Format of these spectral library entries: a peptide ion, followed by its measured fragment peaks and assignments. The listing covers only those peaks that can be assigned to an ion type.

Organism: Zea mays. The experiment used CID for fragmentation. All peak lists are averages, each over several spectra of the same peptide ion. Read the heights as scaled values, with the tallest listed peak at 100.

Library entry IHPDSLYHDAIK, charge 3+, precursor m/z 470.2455
251.145, 28 b2 / 260.189, 27 y2 / 282.107, 46 int PDS-H2O / 300.111, 30 int PDS / 331.224, 28 y3
386.857, 24 y10+++ / 445.200, 25 b4-H2O / 446.250, 47 y4 / 463.221, 24 b4 / 532.239, 29 b5-H2O
550.258, 46 b5 / 566.282, 57 y5-NH3 / 575.254, 28 b10++ / 579.786, 49 y10++ / 583.312, 72 y5
746.383, 100 y6 / 859.450, 23 y7 / 1061.506, 40 y9
Estimated probability: 99%

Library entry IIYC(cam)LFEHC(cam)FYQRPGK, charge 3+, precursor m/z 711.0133
227.171, 4 b2 / 324.096, 5 int YC(cam) / 390.235, 5 b3 / 457.282, 4 y4 / 585.338, 7 y5
596.781, 5 y9++ / 635.614, 13 y14+++ / 734.836, 9 y11++ / 748.403, 4 y6 / 791.375, 16 y12++
871.391, 25 y13++ / 895.471, 7 y7 / 952.919, 100 y14++ / 1009.462, 21 y15++ / 1055.489, 3 y8
Estimated probability: 99%

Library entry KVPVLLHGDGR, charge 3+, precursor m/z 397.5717
232.136, 15 y2 / 271.122, 7 y5++ / 310.206, 22 int PVL / 347.163, 4 y3 / 384.204, 14 y7++
404.182, 40 y4 / 423.186, 5 int LHGD / 423.289, 5 int PVLL / 482.263, 12 y9++ / 524.211, 20 y5-NH3
525.206, 8 y5-NH3 isotope / 537.369, 2 b5 / 541.238, 100 y5 / 560.346, 6 int PVLLH / 637.295, 9 y6-NH3
654.320, 70 y6 / 750.384, 9 y7-NH3 / 767.402, 81 y7 / 866.471, 27 y8
Estimated probability: 99%

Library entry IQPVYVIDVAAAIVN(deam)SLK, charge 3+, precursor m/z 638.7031
347.221, 26 y3 / 360.186, 24 int PVY / 438.262, 17 b4 / 459.251, 27 int PVYV / 462.248, 54 y4
561.314, 84 y5 / 572.333, 17 int PVYVI / 573.334, 17 a5 / 601.325, 39 b5 / 674.398, 67 y6
687.361, 66 int PVYVID / 700.392, 72 b6 / 745.434, 98 y7 / 813.474, 14 b7 / 816.471, 100 y8
887.507, 77 y9 / 928.501, 56 b8 / 1101.601, 20 y11
Estimated probability: 99%

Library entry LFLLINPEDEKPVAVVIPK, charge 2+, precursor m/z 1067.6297
228.128, 16 int IN / 244.163, 21 y2 / 261.156, 8 b2 / 357.240, 8 y3 / 367.227, 9 int PVAV
374.233, 41 b3 / 456.304, 18 y4 / 459.327, 20 a4 / 487.318, 100 b4 / 572.403, 10 a5
600.402, 29 b5 / 696.422, 9 b6-H2O / 697.415, 15 b6-NH3 / 710.898, 15 y13++ / 714.443, 100 b6
767.909, 32 y14++ / 822.525, 53 y8 / 881.000, 19 y16++ / 889.494, 15 b16++ / 946.030, 19 b17++
1420.794, 50 y13
Estimated probability: 99%